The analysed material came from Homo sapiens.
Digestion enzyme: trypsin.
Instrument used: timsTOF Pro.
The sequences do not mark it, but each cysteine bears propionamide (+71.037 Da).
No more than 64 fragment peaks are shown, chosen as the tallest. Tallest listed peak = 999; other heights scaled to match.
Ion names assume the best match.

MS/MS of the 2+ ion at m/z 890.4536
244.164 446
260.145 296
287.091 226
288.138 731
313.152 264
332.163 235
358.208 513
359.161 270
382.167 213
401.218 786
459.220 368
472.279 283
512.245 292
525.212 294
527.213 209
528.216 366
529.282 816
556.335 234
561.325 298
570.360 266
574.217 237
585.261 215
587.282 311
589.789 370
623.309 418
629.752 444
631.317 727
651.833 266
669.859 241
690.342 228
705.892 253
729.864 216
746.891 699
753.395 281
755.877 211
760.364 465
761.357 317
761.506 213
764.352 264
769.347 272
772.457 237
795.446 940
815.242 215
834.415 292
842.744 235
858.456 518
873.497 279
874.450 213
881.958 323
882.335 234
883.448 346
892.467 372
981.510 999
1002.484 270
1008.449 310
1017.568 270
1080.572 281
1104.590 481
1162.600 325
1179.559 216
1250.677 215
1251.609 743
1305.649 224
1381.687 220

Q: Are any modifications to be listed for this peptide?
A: Yes, this peptide carries oxidation on M5.

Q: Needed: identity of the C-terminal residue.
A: Residue: lysine (K).

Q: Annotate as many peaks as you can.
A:
244.164: y2
358.208: y3
570.360: y5
772.457: y7
873.497: y8
1017.568: y10
1104.590: y11
1251.609: y12
690.342: y13++
746.891: y14++
288.138: b2
401.218: b3
529.282: b4
1008.449: b9
512.245: b4-NH3
260.145: a2
858.456: precursor-CH4SO++

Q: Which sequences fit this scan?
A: CIIQM(ox)SGSTTTIVNPK (confidence 0.99)

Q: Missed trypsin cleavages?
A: No, none.